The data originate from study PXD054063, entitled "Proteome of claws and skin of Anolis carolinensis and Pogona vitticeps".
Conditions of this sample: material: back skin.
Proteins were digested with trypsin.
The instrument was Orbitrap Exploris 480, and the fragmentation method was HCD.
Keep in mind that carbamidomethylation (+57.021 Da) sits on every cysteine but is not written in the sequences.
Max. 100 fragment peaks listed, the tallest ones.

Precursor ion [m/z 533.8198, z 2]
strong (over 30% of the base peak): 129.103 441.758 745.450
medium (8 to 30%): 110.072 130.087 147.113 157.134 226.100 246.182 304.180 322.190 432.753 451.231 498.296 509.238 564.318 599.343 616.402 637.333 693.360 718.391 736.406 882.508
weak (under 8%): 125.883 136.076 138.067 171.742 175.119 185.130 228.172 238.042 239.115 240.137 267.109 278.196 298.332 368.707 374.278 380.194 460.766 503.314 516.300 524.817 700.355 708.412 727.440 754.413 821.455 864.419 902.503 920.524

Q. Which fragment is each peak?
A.
y1	147.113
y2	246.182
y3	374.278
y5	616.402
y6	745.450
y7	882.508
y7(2+)	441.758
y8(2+)	498.296
b2	185.130
b3	322.190
b4	451.231
b5	564.318
b6	693.360
b7	821.455
b8	920.524
b8(2+)	460.766
y1-H2O	129.103
y1-NH3	130.087
y2-H2O	228.172
y6-H2O	727.440
y7-H2O(2+)	432.753
b3-H2O	304.180
a2	157.134
precursor-H2O(2+)	524.817
internal HE-CO	239.115
internal HE	267.109
internal IHE	380.194
internal HELE	509.238
H immonium	110.072

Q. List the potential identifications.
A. AIHELEKVK (0.99)

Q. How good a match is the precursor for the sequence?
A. Using the theoretical m/z of 533.8164, one obtains an error of +6.4 ppm.